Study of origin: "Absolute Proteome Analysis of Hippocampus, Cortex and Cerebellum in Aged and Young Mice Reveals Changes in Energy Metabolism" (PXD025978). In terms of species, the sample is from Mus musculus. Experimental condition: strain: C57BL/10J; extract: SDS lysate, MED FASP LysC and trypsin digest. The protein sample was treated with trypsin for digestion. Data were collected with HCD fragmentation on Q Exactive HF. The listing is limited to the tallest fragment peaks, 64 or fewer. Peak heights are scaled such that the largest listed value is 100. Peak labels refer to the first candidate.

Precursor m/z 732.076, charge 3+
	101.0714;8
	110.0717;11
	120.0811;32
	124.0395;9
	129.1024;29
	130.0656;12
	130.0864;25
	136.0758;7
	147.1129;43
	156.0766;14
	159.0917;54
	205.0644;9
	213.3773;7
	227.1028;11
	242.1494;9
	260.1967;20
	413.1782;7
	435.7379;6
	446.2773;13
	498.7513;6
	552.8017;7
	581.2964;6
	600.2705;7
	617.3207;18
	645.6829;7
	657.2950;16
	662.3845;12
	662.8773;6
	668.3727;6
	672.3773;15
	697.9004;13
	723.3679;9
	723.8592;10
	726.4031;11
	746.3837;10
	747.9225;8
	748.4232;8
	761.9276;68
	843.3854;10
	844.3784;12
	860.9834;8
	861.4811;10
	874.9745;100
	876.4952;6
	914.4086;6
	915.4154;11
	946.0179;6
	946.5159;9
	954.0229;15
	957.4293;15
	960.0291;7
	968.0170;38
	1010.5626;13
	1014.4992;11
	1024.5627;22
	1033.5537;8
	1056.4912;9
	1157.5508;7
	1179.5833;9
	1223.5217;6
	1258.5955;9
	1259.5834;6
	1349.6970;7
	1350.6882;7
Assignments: y1 +K 147.1129, y2 +L 260.1967, y3 +W 446.2773, y5 +PE 672.3773, y11 2+ 662.8773, b8 2+ 435.7379, b12 2+ 662.3845, b13 2+ +A 697.9004, b14 2+ +Q 761.9276, b16 2+ +PE 874.9745, b17 2+ +W 968.0170, b18 2+ +L 1024.5627, y1-H2O 129.1024, y1-NH3 130.0864, b3-H2O 2+ 156.0766, b4-NH3 413.1782, precursor-NH3 3+ 726.4031, internal PE 227.1028, imm Q 101.0714, imm W 159.0917
Best hit: GRDTVQGRIIVQAQPEWLK (0.90)
Modifications: none
Molecular formula: C97H160N30O28
Theoretical neutral mass: 2193.2018 Da
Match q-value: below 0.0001
Protein match: Contactin-2 (Cntn2, Q61330)
Location: 315-333
Taxon: Mus musculus